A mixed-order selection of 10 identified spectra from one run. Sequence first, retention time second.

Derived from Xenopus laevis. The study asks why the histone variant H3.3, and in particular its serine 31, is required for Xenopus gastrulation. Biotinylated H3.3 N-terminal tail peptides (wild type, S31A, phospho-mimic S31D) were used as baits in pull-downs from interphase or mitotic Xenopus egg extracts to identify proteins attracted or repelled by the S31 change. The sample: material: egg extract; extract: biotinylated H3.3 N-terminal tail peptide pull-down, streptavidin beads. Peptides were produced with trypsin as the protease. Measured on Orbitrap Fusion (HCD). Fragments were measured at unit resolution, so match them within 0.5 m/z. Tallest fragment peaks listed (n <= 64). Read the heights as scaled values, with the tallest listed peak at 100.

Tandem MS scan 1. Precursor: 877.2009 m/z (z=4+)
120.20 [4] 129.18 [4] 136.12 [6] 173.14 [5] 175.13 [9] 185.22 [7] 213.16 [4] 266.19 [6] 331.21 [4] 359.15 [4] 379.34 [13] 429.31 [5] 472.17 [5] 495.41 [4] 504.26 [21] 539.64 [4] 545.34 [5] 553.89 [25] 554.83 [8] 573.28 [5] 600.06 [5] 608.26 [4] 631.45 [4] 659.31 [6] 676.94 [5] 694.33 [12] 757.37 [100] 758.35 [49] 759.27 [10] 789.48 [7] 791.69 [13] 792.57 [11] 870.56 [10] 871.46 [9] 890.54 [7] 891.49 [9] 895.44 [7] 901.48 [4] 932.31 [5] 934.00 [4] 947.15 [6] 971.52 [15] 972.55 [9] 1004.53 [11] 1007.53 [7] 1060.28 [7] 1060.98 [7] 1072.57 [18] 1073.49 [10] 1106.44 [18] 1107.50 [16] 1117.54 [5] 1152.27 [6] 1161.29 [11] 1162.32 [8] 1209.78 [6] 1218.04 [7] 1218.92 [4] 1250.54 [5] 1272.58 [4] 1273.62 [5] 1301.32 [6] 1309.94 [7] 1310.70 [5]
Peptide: HKSPEDPSEVPGGFLSDLNLNSLTTIPSALVDR
Conf.: 99%
Interpreted peaks:
m/z 757.37: y7
m/z 758.35: y7+i
m/z 553.89: b10²⁺
m/z 504.26: b9²⁺
m/z 1072.57: y10
m/z 1106.44: b10
m/z 1107.50: b10+i
m/z 971.52: y9
m/z 379.34: y7²⁺
m/z 694.33: b6
m/z 1161.29: b22²⁺
m/z 1073.49: y10+i
m/z 870.56: y8
m/z 972.55: y9+i
m/z 175.13: y1
m/z 789.48: b15²⁺
m/z 890.54: b17²⁺
m/z 1007.53: b9
m/z 266.19: b2
m/z 659.31: b13²⁺
m/z 947.15: b18²⁺
m/z 1117.54: b21²⁺
m/z 573.28: y5
m/z 1272.58: y12
m/z 120.20: F immonium
Recorded at 107.0 min

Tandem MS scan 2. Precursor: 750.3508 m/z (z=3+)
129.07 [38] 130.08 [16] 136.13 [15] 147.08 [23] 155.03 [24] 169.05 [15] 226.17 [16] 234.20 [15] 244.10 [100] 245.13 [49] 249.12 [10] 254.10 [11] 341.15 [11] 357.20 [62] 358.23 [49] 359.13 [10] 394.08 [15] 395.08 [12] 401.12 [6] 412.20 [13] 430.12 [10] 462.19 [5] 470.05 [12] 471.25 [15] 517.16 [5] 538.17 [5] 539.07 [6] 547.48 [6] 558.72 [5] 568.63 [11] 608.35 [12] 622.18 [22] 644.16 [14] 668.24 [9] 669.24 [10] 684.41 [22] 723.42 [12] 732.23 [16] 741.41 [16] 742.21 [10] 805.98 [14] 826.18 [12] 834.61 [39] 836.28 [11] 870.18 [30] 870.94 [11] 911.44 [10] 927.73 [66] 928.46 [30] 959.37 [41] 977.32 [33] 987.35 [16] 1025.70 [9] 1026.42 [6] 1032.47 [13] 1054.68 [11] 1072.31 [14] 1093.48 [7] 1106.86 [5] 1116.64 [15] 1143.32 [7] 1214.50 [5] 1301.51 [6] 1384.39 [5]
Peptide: AAGPVDAGPEYQKEMNEDISK
Conf.: 99%
Interpreted peaks:
m/z 927.73: y16²⁺
m/z 834.61: y14²⁺
m/z 129.07: y1-H2O
m/z 977.32: y17²⁺
m/z 870.18: y15²⁺
m/z 147.08: y1
m/z 136.13: Y immonium
m/z 234.20: y2
m/z 805.98: y13²⁺
m/z 836.28: y7
m/z 1025.70: y18²⁺
m/z 1093.48: y9
m/z 547.48: y9²⁺
m/z 462.19: y4
Recorded at 35.1 min

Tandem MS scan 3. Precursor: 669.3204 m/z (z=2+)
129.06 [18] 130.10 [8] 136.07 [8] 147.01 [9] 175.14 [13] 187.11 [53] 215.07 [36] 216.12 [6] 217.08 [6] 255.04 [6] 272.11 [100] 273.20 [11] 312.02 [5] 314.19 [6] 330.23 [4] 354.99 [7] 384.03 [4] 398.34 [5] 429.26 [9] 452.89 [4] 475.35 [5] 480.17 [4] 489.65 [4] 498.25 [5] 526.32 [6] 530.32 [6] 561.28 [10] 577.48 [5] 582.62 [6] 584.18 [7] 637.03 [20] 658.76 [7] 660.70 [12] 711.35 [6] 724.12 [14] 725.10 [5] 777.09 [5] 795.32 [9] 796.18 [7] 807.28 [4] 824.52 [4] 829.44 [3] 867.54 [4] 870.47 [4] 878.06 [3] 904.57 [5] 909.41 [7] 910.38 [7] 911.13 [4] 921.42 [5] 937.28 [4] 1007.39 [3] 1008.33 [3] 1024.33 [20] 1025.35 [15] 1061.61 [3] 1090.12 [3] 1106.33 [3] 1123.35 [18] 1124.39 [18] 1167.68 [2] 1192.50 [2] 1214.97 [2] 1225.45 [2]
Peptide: TLVDNAYSSDPR
Conf.: 99%
Interpreted peaks:
m/z 272.11: y2
m/z 187.11: a2
m/z 215.07: b2
m/z 1024.33: y9
m/z 1123.35: y10
m/z 1025.35: y9+i
m/z 724.12: y6
m/z 175.14: y1
m/z 561.28: y5
m/z 429.26: b4
m/z 795.32: y7
m/z 136.07: Y immonium
m/z 909.41: y8
m/z 255.04: y2-NH3
m/z 314.19: b3
m/z 526.32: b5-NH3
m/z 725.10: y6+i
m/z 398.34: y7²⁺
m/z 1007.39: y9-NH3
Recorded at 27.0 min

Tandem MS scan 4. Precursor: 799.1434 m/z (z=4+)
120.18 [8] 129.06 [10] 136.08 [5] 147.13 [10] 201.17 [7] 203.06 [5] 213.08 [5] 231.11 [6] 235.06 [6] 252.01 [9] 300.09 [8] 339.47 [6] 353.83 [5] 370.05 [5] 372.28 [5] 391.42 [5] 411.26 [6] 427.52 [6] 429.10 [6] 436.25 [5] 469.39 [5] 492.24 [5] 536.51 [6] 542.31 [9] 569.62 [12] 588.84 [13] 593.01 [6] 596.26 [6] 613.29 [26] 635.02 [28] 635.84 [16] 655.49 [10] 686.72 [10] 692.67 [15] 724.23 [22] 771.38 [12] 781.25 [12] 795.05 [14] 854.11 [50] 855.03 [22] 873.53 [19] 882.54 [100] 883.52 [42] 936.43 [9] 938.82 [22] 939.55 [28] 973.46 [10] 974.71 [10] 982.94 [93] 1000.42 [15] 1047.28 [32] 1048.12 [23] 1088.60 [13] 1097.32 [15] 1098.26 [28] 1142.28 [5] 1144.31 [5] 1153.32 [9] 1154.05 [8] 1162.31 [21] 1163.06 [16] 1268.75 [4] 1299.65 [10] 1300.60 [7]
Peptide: NHQENTFETESIGPLIDHTRREEEIAK
Conf.: 99%
Interpreted peaks:
m/z 882.54: y15²⁺
m/z 982.94: y17²⁺
m/z 854.11: y14²⁺
m/z 1047.28: y18²⁺
m/z 635.02: y10²⁺
m/z 724.23: b6
m/z 938.82: y16²⁺ or y24³⁺
m/z 1162.31: y20²⁺
m/z 873.53: y15-H2O²⁺
m/z 1000.42: b8
m/z 588.84: y15³⁺
m/z 1088.60: y19-H2O²⁺
m/z 569.62: y14³⁺
m/z 655.49: y17³⁺
m/z 147.13: y1
m/z 973.46: y17-H2O²⁺
m/z 129.06: y1-H2O
m/z 252.01: b2
m/z 120.18: F immonium
m/z 201.17: y2-NH3
m/z 235.06: b2-NH3
m/z 436.25: b7²⁺
m/z 1268.75: y10
Recorded at 41.5 min

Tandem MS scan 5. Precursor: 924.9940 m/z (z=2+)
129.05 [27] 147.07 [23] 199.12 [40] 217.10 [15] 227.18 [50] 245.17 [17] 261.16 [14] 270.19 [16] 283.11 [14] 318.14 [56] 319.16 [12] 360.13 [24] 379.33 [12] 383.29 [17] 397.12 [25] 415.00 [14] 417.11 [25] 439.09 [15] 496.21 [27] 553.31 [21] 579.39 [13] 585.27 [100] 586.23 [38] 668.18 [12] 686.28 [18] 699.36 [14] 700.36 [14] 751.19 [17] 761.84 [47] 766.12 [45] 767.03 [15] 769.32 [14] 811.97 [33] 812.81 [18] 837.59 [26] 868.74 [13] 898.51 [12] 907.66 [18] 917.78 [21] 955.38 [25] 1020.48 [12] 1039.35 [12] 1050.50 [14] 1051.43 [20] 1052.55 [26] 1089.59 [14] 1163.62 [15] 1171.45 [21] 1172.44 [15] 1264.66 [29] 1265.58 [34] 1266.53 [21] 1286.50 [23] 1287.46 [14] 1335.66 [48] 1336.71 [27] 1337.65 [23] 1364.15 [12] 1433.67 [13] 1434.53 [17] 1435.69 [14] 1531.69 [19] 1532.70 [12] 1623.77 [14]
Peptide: LITSVGDIVNHDPAVGNK
Conf.: 99%
Interpreted peaks:
m/z 585.27: y6
m/z 318.14: y3
m/z 227.18: b2
m/z 1335.66: y13
m/z 761.84: y15²⁺
m/z 199.12: a2
m/z 586.23: y6+i
m/z 811.97: y16²⁺
m/z 1264.66: b12
m/z 129.05: y1-H2O
m/z 1336.71: y13+i
m/z 496.21: b5-H2O
m/z 417.11: y4
m/z 147.07: y1
m/z 553.31: b6-H2O
m/z 1531.69: b15
m/z 686.28: b7
m/z 1163.62: y11
m/z 1050.50: y10
m/z 261.16: y2
m/z 700.36: y7
m/z 898.51: b9
m/z 1532.70: b15+i
Recorded at 50.3 min

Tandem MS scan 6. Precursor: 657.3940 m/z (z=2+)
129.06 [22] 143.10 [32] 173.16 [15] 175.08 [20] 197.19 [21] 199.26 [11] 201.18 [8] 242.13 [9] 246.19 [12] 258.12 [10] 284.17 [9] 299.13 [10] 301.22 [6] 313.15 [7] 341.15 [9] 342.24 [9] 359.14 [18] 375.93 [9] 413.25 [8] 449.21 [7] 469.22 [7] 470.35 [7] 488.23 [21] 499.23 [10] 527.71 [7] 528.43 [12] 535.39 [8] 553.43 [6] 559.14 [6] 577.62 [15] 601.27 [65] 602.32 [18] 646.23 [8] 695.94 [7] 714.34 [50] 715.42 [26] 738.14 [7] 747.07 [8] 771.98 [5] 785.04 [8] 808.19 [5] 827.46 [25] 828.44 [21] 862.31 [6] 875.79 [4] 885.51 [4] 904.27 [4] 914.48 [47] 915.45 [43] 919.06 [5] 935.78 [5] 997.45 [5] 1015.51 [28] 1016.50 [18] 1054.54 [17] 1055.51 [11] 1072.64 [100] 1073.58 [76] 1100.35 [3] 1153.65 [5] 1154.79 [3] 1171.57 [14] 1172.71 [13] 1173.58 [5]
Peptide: AAVGTSLLLELAR
Conf.: 99%
Interpreted peaks:
m/z 1072.64: y10
m/z 1073.58: y10+i
m/z 601.27: y5
m/z 714.34: y6
m/z 914.48: y8
m/z 143.10: b2
m/z 1015.51: y9
m/z 715.42: y6+i
m/z 827.46: y7
m/z 488.23: y4
m/z 175.08: y1
m/z 1016.50: y9+i
m/z 602.32: y5+i
m/z 359.14: y3
m/z 1054.54: y10-H2O
m/z 1171.57: y11
m/z 246.19: y2
m/z 499.23: y9-H2O²⁺
m/z 299.13: b4
m/z 341.15: y3-H2O
m/z 242.13: b3
m/z 527.71: y10-H2O²⁺
m/z 469.22: b6-H2O
m/z 1153.65: y11-H2O
m/z 997.45: y9-H2O
m/z 1154.79: y11-H2O+i
Recorded at 82.2 min

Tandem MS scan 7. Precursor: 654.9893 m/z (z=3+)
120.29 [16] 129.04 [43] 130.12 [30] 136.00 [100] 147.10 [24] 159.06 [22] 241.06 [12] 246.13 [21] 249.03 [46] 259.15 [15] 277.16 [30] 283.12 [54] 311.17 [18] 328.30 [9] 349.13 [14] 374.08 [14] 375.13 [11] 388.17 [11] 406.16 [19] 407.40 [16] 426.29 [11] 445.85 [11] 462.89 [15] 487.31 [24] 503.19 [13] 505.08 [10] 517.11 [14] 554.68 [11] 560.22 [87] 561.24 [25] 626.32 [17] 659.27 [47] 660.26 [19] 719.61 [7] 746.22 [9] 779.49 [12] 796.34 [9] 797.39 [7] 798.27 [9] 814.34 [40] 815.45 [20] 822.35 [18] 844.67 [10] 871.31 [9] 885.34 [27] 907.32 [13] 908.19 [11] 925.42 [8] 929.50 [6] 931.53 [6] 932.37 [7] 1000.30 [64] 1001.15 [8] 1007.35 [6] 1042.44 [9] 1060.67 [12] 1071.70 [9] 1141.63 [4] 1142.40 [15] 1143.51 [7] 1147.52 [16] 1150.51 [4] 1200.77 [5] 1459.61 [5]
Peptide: FEEVEEEEQPTEIKVK
Conf.: 99%
Interpreted peaks:
m/z 249.03: a2
m/z 129.04: y1-H2O
m/z 814.34: y7
m/z 277.16: b2
m/z 487.31: y4
m/z 147.10: y1
m/z 246.13: y2
m/z 815.45: y7+i
m/z 406.16: b3
m/z 259.15: b2-H2O
m/z 462.89: y8-H2O²⁺
m/z 779.49: y13²⁺
m/z 388.17: b3-H2O
m/z 505.08: b4
m/z 1071.70: y9
m/z 925.42: y8-NH3
m/z 1200.77: y10
m/z 1459.61: b12-NH3
Recorded at 35.2 min

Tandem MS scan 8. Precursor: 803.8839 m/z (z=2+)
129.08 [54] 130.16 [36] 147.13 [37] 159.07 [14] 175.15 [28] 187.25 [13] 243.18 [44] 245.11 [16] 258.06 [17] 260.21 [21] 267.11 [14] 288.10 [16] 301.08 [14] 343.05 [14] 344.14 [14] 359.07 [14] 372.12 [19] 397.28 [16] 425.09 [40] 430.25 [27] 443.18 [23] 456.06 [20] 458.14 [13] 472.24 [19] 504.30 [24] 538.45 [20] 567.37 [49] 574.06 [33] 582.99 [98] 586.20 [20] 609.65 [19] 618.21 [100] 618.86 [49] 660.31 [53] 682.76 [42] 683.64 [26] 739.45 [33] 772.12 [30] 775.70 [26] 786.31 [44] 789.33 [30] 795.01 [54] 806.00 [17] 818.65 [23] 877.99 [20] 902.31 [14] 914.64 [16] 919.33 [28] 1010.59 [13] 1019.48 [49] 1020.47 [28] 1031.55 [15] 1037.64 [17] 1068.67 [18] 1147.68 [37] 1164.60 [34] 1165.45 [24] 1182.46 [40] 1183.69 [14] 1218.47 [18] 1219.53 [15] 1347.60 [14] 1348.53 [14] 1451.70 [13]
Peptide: SAEHYTETALDEIK
Conf.: 99%
Interpreted peaks:
m/z 795.01: precursor-H2O²⁺
m/z 129.08: y1-H2O
m/z 660.31: y11²⁺
m/z 1019.48: y9
m/z 425.09: b4
m/z 1182.46: y10
m/z 147.13: y1
m/z 789.33: y7
m/z 919.33: b8
m/z 1020.47: y9+i
m/z 504.30: y4
m/z 260.21: y2
m/z 372.12: y3-NH3
m/z 1218.47: b11
m/z 288.10: b3
m/z 1219.53: b11+i
m/z 1347.60: b12
m/z 1348.53: b12+i
m/z 159.07: b2
Recorded at 34.1 min

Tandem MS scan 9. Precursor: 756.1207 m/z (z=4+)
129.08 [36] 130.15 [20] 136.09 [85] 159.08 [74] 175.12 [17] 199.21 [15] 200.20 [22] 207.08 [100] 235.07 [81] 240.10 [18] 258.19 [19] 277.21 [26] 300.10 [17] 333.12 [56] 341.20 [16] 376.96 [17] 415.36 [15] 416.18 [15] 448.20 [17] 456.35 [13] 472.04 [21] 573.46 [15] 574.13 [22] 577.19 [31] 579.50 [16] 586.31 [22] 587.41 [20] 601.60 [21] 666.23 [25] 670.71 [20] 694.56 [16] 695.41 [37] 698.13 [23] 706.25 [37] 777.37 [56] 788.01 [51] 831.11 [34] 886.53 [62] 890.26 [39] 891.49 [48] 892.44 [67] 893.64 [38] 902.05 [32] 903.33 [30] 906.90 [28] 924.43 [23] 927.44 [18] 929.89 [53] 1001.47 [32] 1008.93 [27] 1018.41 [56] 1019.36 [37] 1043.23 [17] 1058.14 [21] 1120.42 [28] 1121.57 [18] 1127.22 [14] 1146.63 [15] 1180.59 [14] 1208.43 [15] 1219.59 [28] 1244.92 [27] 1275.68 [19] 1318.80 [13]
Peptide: AYLWDNNKDVVEWLEKQLAEEDGTR
Conf.: 99%
Interpreted peaks:
m/z 207.08: a2
m/z 136.09: Y immonium
m/z 235.07: b2
m/z 159.08: W immonium
m/z 333.12: y3
m/z 1018.41: y9
m/z 777.37: y7
m/z 788.01: y13²⁺
m/z 890.26: y8
m/z 706.25: y6
m/z 1019.36: y9+i
m/z 902.05: y15²⁺
m/z 577.19: y5
m/z 1120.42: b9
m/z 1219.59: b10
m/z 1244.92: y21²⁺
m/z 1008.93: y17²⁺
m/z 258.19: y2-H2O
m/z 1275.68: y11
m/z 1121.57: b9+i
m/z 448.20: y4
m/z 175.12: y1
m/z 1146.63: y10
Recorded at 101.2 min

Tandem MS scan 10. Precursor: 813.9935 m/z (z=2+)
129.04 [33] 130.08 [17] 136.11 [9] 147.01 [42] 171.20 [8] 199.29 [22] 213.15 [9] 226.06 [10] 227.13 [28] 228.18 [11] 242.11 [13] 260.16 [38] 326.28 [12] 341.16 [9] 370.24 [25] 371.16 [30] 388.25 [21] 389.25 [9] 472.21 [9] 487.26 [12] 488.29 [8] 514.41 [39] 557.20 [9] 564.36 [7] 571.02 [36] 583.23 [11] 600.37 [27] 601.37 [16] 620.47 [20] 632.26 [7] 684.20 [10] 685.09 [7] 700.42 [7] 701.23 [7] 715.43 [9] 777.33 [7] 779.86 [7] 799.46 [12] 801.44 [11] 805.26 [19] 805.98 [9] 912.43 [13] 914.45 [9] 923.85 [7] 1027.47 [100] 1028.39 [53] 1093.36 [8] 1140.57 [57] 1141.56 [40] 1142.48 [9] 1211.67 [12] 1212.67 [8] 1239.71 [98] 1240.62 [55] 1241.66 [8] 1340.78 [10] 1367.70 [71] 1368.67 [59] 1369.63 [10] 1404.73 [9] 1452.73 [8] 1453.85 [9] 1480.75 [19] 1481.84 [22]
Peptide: IIVTRSEIDLVQIK
Conf.: 99%
Interpreted peaks:
m/z 1027.47: b9
m/z 1239.71: b11
m/z 1367.70: b12
m/z 1368.67: b12+i
m/z 1140.57: b10
m/z 1240.62: b11+i
m/z 1028.39: b9+i
m/z 147.01: y1
m/z 1141.56: b10+i
m/z 514.41: b9²⁺
m/z 260.16: y2
m/z 571.02: b10²⁺
m/z 129.04: y1-H2O
m/z 371.16: y3-NH3
m/z 227.13: b2
m/z 600.37: y5
m/z 370.24: y3-H2O
m/z 1481.84: b13+i
m/z 388.25: y3
m/z 620.47: b11²⁺
m/z 1480.75: b13
m/z 805.26: precursor-H2O²⁺
m/z 912.43: b8
m/z 242.11: y2-H2O
m/z 326.28: b3
m/z 1211.67: a11
m/z 799.46: b7
m/z 487.26: y4
m/z 583.23: b5
m/z 715.43: y6
Recorded at 57.5 min